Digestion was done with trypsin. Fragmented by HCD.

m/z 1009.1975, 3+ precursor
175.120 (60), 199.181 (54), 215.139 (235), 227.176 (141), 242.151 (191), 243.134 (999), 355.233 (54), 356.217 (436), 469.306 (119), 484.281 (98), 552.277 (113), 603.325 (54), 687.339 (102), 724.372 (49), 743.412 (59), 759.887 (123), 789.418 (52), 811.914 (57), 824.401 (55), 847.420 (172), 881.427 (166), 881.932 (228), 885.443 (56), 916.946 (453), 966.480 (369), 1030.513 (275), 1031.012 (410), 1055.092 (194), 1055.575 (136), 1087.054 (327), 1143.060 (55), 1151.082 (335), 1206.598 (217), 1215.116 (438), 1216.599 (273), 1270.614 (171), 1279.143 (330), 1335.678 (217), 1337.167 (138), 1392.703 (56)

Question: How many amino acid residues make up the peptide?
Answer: Length: 27 residues.

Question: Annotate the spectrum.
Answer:
* 175.12 = y1 +R
* 603.33 = y5
* 789.42 = y7 +SV
* 724.37 = y13 2+
* 759.89 = y14 2+ +A
* 824.40 = y15 2+ +E
* 881.43 = y16 2+ +N
* 916.95 = y17 2+ +A
* 966.48 = y18 2+ +V
* 1030.51 = y19 2+ +Q
* 1087.05 = y20 2+ +L
* 1151.08 = y21 2+ +Q
* 1215.12 = y22 2+ +Q
* 1279.14 = y23 2+ +Q
* 1335.68 = y24 2+ +L
* 243.13 = b2 +LE
* 356.22 = b3 +I
* 469.31 = b4 +L
* 1206.60 = y22-NH3 2+
* 1270.61 = y23-NH3 2+
* 215.14 = a2
* 199.18 = internal IL-CO
* 227.18 = internal IL
* 242.15 = internal LQ
* 355.23 = internal ILQ
* 881.93 = y16 2+ isotope
* 1031.01 = y19 2+ isotope

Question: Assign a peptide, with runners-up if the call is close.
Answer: LEILQQQLQVANEARDSAQTSVTQAQR
Estimated confidence: firm, 99%

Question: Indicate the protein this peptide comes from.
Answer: Nuclear mitotic apparatus protein 1 (NUMA1, Q14980), residues 617 to 643.

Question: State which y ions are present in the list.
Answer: y1, y5, y7, y13, y14, y15, y16, y17, y18, y19, y20, y21, y22, y23 and y24.